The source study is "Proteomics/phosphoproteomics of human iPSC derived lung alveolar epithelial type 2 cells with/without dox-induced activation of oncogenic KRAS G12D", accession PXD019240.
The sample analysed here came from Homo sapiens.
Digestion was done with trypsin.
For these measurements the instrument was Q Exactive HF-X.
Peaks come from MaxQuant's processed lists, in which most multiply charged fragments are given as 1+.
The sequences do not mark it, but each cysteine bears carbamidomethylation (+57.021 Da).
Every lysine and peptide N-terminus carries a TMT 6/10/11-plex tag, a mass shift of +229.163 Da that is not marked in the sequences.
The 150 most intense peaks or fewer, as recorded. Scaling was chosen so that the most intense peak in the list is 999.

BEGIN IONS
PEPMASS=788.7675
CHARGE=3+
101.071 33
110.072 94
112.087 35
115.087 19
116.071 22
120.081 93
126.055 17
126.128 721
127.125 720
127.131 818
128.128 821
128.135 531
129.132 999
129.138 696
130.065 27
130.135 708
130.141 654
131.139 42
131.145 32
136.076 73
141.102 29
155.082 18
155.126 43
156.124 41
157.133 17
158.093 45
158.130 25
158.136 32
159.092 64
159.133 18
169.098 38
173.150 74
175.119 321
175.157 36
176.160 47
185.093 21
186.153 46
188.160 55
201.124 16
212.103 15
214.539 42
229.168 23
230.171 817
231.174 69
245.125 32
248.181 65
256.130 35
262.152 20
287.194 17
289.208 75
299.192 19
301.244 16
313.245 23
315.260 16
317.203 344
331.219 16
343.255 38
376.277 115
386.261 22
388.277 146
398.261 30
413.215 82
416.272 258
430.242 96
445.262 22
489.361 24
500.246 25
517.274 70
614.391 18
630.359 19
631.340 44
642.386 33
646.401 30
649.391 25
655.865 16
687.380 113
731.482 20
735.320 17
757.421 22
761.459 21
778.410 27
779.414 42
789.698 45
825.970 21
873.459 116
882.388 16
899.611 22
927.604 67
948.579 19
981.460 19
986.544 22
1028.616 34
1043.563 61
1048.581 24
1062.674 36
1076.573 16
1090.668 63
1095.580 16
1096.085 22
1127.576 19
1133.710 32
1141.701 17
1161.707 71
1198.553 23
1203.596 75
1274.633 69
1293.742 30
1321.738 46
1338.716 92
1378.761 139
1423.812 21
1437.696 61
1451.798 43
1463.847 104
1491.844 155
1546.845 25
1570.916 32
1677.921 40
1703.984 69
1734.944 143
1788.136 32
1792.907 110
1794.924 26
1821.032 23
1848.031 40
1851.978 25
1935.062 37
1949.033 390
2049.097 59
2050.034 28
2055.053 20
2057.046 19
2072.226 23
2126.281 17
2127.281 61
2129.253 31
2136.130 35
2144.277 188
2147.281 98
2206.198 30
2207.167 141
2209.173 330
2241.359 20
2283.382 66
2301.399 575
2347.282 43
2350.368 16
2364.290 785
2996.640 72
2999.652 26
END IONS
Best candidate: SVPGKYACGLWGLSPASR
Conf.: 99%
Chemical formula: C101[13C]8H172N26[15N]2O28S
Calculated mass: 2363.2826 Da
Protein: Isoform 6 of Splicing factor 1 (SF1, Q15637-6)
Species: Homo sapiens
Neutral mass: 2363.281 Da
Order not fixed by the main ion series: G4-K5, P15-A16
Ion assignments:
112.087 → Imm-R-NH3
126.128 → reporter ion
127.125 → reporter ion
127.131 → reporter ion
128.128 → reporter ion
128.135 → reporter ion
129.132 → reporter ion
129.138 → reporter ion
130.135 → reporter ion
130.141 → reporter ion
131.139 → reporter ion
131.145 → reporter ion
136.076 → Imm-Y
158.093 → y1-NH3
159.092 → Imm-W
175.119 → y1
230.171 → cleaved tag
231.174 → cleaved tag M+1
245.125 → y2-NH3
256.130 → int SPA
262.152 → y2
289.208 → a1
317.203 → b1
388.277 → a2
398.261 → b2-H2O
413.215 → y4-NH3
416.272 → b2
430.242 → y4
500.246 → y5-NH3
517.274 → y5
630.359 → y6
649.391 → int GKYA
687.380 → y7
873.459 → y8
899.611 → a5
927.604 → b5
986.544 → y9
1043.563 → y10
1062.674 → a6
1090.668 → b6
1133.710 → a7
1161.707 → b7
1203.596 → y11
1274.633 → y12
1293.742 → a8
1321.738 → b8
1378.761 → b9
1437.696 → y13
1463.847 → a10
1491.844 → b10
1677.921 → b11
1734.944 → b12
1848.031 → b13
1851.978 → y15
1935.062 → b14
1949.033 → y16
2364.290 → precursor